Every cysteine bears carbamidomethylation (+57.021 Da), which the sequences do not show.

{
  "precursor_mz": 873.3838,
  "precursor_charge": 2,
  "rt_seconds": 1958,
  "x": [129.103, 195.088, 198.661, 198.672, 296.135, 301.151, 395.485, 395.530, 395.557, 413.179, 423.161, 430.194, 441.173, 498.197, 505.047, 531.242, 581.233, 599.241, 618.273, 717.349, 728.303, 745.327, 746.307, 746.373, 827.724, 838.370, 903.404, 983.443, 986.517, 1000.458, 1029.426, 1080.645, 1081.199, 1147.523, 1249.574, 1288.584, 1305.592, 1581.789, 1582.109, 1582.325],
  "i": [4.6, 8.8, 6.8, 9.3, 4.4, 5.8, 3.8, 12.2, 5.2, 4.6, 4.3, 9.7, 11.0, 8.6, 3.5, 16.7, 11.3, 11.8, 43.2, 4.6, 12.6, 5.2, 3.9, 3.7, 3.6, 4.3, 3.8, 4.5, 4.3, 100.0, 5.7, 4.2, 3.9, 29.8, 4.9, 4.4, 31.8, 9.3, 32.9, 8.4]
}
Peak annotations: 1000.458 y10, 618.273 y6, 1305.592 y13, 1147.523 y11, 531.242 y5, 728.303 b7-H2O, 599.241 b6, 581.233 b6-H2O, 441.173 b4, 430.194 y4, 195.088 int. HG, 498.197 b5, 301.151 y3, 1029.426 b10, 129.103 y1-H2O, 413.179 b8-H2O^2+, 717.349 y7, 983.443 y10-NH3, 1288.584 y13-NH3, 296.135 int. THG, 423.161 b4-H2O, 746.307 b7, 903.404 y9
ID: DSTHGTFPGEVSTEN(-nh3)GK, probability 75%

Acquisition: Sample from Schistosoma mansoni. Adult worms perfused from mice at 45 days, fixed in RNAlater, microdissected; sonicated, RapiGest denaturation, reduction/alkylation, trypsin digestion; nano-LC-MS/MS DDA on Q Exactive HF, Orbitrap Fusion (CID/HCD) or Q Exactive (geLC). Sample details: material: esophageal fragment; time: adult, 45 days after mouse infection. Protein digestion was performed with trypsin.